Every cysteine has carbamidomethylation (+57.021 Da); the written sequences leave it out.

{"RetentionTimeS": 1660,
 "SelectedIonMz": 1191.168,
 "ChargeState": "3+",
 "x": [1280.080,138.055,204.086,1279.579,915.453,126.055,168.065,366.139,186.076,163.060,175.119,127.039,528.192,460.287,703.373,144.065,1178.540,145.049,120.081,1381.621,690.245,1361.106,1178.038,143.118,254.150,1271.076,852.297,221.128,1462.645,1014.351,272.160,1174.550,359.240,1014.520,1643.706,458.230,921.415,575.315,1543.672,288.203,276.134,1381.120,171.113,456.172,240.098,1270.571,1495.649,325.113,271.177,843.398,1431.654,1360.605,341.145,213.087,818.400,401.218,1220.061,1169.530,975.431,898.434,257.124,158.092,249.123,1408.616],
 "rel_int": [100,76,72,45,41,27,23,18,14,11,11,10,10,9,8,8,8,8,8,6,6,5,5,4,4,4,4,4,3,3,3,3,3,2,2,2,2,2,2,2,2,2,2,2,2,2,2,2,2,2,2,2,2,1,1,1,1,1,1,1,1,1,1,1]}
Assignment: GLTFQQN[Glycan:HexNAc2Hex5]ASSM[Oxidation]CVPDQDTAIR
Match probability: 90%
Molecular formula: C142H231N31O71S2; Monoisotopic mass: 3570.4860 Da; Bonds covered: 14 of 20; Neutral mass: 3570.482 Da
Annotation: 120.08 is imm. F, 138.06 is HexNAc fragment oxonium, 143.12 is a2, 144.07 is HexNAc fragment oxonium, 158.09 is y1-NH3, 168.07 is HexNAc-2H2O oxonium, 171.11 is b2, 175.12 is y1, 186.08 is HexNAc-H2O oxonium, 204.09 is HexNAc oxonium, 213.09 is int. PD, 221.13 is int. TF-CO, 249.12 is int. TF, 254.15 is b3-H2O, 257.12 is int. QQ, 271.18 is y2-NH3, 272.16 is b3, 276.13 is int. FQ, 288.20 is y2, 341.15 is int. PDQ, 359.24 is y3, 366.14 is HexHexNAc oxonium, 401.22 is b4-H2O, 456.17 is int. PDQD, 458.23 is y8++, 460.29 is y4, 528.19 is Hex2HexNAc oxonium, 575.32 is y5, 703.37 is y6, 818.40 is y7, 843.40 is b8-NH3, 915.45 is y8, 1014.52 is y9, 1174.55 is y10, 1178.04 is Y0++, 1178.54 is Y0++ isotope, 1279.58 is Y1++, 1280.08 is Y1++ isotope, 1381.12 is Y2++, 1381.62 is Y2++ isotope, 1408.62 is y12, 1431.65 is y13-CH4SO, 1495.65 is y13

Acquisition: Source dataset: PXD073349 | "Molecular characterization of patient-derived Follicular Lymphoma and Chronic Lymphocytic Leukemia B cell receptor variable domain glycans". Species: Homo sapiens. Recorded for this sample: material: B cell receptor immunoglobulin (gel band); isotype: IgM. Proteins were subjected to digestion with trypsin. Data acquired on Orbitrap Exploris 480.